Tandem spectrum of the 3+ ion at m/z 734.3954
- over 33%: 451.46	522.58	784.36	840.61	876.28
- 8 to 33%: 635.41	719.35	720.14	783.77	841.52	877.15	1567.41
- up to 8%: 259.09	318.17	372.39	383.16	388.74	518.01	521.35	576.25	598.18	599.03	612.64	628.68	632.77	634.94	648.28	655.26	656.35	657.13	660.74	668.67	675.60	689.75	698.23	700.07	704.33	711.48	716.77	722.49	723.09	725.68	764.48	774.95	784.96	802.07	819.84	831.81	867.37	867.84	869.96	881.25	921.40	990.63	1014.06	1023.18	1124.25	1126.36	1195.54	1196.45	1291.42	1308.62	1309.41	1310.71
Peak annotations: 318.17 (y3(2+)), 451.46 (y1), 522.58 (y2), 635.41 (y3), 719.35 (b12(2+)), 720.14 (b6), 764.48 (y4), 784.36 (b13(2+)), 840.61 (b14(2+)), 867.37 (b7), 869.96 (y12(2+)), 876.28 (b15(2+)), 1195.54 (b10), 1308.62 (b11)
Possible sequences:
1. TITFEQFQEALEELAK[+304.2071] (confidence 99%)
PTMs: a TMTpro tag on K16 | Molecular formula: C94[13C]7H158N20[15N]2O32 | Monoisotopic mass: 2200.1588 Da | Explained intensity: 66% | Bond coverage: 9 of 15 | Organism: Mus musculus | Observed mass: 2200.164 Da | Order taken from the database: T1-F4, E5-Q6, Q8-A10

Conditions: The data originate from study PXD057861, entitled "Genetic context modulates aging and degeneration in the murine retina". Biological source: Mus musculus. Experimental condition: material: retina; mixed conditions: nine mouse strains at 4, 12 and 18 months, both sexes, plus pooled carrier channel. Digestion protease: trypsin. Spectra from Orbitrap Eclipse, fragmentation method CID. Expect fragment mass errors of up to 0.5 m/z.